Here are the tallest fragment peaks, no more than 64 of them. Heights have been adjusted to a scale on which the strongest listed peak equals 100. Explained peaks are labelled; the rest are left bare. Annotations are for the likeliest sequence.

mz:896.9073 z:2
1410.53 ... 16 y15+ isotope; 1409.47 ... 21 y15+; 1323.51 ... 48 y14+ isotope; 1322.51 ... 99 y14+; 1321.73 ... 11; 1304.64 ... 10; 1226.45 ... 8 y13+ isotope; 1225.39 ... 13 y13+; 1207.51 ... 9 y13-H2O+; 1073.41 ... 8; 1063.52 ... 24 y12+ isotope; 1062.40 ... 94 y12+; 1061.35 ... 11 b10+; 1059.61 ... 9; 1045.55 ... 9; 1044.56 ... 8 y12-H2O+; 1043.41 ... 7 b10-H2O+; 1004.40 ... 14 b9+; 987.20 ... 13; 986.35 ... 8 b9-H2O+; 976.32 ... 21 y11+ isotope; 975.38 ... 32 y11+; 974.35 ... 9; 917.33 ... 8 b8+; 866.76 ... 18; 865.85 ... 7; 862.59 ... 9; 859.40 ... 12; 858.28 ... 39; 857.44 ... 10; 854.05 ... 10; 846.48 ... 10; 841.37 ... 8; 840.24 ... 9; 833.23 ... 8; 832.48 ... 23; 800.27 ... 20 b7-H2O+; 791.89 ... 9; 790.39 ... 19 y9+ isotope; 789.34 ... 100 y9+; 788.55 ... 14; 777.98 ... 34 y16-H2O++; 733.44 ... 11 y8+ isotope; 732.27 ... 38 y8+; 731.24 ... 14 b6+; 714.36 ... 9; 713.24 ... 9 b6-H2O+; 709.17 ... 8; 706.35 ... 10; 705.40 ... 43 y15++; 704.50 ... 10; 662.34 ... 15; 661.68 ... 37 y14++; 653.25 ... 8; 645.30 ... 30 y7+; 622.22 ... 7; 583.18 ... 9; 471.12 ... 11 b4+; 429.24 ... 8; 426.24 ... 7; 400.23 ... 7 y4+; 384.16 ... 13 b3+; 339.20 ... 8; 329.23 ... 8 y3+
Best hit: GYYSPYSVSGSGSTAGSR[+10.0083]
Match confidence: 99%
Other contenders: none in contention
Mods: a heavy SILAC label on R18; Monoisotopic mass: 1791.7939 Da; Intensity explained: 70%; Bonds covered: 11 of 17; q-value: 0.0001; Organism: Homo sapiens; Precursor neutral mass: 1791.800 Da; Order not fixed by the main ion series: G1-Y3, G12-T14, G16-R18

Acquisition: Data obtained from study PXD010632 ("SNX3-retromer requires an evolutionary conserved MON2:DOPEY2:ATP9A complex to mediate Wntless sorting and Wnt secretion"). organism=Homo sapiens. Conditions of this sample: strain: RPE-1; material: cell lysate; extract: GFP nanotrap immunoprecipitation; silac channels: GFP (light), GFP-SNX3 (medium), GFP-SNX12 (heavy). The proteins underwent trypsin digestion. Fragment spectra were generated by CID and measured on LTQ Orbitrap Velos. Fragment masses are of low resolution, good to about 0.5 m/z.